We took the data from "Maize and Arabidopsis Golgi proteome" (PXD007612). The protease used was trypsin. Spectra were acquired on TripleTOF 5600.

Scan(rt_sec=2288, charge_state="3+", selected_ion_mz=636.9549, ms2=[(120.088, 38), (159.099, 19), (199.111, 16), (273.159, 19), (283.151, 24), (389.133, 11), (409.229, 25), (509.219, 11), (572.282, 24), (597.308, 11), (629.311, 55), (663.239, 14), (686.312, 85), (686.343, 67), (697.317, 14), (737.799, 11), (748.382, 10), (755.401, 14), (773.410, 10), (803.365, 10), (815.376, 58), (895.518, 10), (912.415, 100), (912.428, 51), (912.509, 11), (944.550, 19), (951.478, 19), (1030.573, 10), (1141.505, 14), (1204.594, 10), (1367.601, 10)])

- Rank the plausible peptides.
  GLFYDTANDPEGGYYAR
ID confidence: 0.99

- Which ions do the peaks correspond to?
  {"912.415": "y8", "686.312": "y6", "815.376": "y7", "629.311": "y5", "409.229": "y3", "572.282": "y4", "697.317": "b6", "1141.505": "y10"}

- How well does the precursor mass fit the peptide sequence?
  The computed m/z is 636.9515; the error is therefore +5.4 ppm.

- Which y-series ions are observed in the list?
  y3, y4, y5, y6, y7, y8 and y10.

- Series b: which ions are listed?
  b6.